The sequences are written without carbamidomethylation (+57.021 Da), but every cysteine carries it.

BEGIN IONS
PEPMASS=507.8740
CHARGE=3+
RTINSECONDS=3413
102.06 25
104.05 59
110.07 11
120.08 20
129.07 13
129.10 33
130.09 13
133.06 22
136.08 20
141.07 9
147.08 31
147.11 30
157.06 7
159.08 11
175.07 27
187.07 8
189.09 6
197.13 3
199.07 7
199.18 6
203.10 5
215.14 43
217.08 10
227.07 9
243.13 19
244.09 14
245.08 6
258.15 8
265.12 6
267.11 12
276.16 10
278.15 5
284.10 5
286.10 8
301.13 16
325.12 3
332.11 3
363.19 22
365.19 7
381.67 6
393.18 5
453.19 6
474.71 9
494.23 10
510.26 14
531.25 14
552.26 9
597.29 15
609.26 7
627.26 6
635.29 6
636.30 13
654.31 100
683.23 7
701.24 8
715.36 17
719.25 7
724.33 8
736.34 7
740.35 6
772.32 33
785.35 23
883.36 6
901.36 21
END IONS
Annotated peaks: 147.11: y1 +K, 276.16: y2 +E, 363.19: y3 +S, 510.26: y4 +F, 597.29: y5 +S, 654.31: y6 +G, 785.35: y7 +M, 393.18: y7++, 175.07: b2 +SS, 129.10: y1-H2O, 130.09: y1-NH3, 258.15: y2-H2O, 636.30: y6-H2O, 157.06: b2-H2O, 244.09: b3-H2O, 719.25: b8-H2O, 147.08: a2, 189.09: int(SE-CO), 199.07: int(SE-H2O), 217.08: int(SE), 227.07: int(ED-H2O), 245.08: int(ED), 332.11: int(SED), 102.06: immonium E, 104.05: immonium M, 120.08: immonium F
Proposed sequence: SSSSEDGSMGSFSEK
Conf.: firm
Mods: none
Formula: C59H92N16O29S
Theoretical neutral mass: 1520.5937 Da
Share of listed intensity explained: 56%
Organism: Homo sapiens
Observed mass: 1520.600 Da

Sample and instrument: The sample derives from Homo sapiens. Conditions of this sample: material: colorectal tissue, microdissected cells (FFPE); clinical group: adenoma. Enzyme used for proteolysis: trypsin. The spectra were recorded with HCD fragmentation.